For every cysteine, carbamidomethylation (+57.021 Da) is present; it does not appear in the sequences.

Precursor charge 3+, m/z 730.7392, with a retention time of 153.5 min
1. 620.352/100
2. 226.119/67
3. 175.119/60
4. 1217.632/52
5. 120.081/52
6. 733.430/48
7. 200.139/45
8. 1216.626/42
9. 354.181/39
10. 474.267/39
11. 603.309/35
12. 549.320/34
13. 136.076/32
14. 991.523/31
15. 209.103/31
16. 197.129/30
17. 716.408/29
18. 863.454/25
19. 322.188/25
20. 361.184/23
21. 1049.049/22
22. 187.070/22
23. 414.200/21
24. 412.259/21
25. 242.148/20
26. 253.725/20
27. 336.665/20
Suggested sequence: HALLNAIIQPQQFIEIGER (confidence 99%)
PTMs: none | Bond coverage: 12 of 18 | From protein: Formate dehydrogenase-O, major subunit (fdoG, B4F0S4) | Residues: 906-924 | Precursor neutral mass: 2189.196 Da | Order not fixed by the main ion series: H1-A2, L4-N5, I8-Q9, P10-Q11, F13-I14, G17-E18
Peak assignments: y1 (175.12), y3 (361.18), y4 (474.27), y5 (603.31), y7 (863.45), y8 (991.52), y10 (1216.63), b2 (209.10), b3 (322.19), b5 (549.32), b6 (620.35), b7 (733.43), GE internal (187.07), QP internal (226.12), IQ internal (242.15), imm. F (120.08), y10+i (1217.63)

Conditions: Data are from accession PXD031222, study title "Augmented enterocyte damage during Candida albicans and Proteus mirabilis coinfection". Organisms in this study: Candida albicans and Proteus mirabilis HI4320. The sample: strain: HI4320; medium: KBM cell culture medium; treatment: none (unconditioned medium); time: 5 h. The proteins had been digested by trypsin. Spectra from Q Exactive HF.